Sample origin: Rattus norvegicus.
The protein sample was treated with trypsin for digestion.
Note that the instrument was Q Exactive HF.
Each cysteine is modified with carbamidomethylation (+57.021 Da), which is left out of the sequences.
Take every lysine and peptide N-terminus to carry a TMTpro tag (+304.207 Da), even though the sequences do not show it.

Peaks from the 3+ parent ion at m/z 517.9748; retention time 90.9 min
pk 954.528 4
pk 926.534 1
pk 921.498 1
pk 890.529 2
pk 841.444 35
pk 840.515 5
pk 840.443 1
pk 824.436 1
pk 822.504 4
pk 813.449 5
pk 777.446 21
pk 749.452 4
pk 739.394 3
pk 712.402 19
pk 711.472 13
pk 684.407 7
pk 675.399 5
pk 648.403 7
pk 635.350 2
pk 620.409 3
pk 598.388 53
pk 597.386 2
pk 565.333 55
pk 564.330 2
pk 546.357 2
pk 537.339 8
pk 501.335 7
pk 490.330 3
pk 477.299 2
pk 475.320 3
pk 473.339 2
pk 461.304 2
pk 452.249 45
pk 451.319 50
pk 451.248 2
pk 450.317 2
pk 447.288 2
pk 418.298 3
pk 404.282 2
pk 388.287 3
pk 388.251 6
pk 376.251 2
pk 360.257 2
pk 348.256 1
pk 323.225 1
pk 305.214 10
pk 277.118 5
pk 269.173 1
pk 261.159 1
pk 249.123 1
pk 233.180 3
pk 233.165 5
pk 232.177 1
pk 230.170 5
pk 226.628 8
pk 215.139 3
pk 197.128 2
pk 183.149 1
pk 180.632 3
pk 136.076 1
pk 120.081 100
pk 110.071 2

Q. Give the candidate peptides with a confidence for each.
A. M(+15.99)LFELFK
Probability correct: 0.99
Lower-ranked matches: none close

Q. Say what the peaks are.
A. 120.081 F immonium, 233.165 internal LF-CO, 249.123 internal FE-CO, 261.159 internal LF, 277.118 internal FE, 305.214 cleaved tag, 451.319 y1, 452.249 b1, 501.335 b2-CH4SO, 537.339 a2, 565.333 b2, 598.388 y2, 648.403 b3-CH4SO, 684.407 a3, 711.472 y3, 712.402 b3, 777.446 b4-CH4SO, 813.449 a4, 822.504 y4-H2O, 840.515 y4, 841.444 b4, 890.529 b5-CH4SO, 926.534 a5, 954.528 b5

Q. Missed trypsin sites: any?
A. Missed cleavages: none.

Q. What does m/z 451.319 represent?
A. m/z 451.319 = y1; the last residue (K), charge 1+.

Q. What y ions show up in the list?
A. y1, y2, y3 and y4.

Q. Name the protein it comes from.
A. [Pyruvate dehydrogenase (acetyl-transferring)] kinase isozyme 2, mitochondrial (Pdk2, Q64536), residues 248 to 254; it is shared, with other genes numbering 2.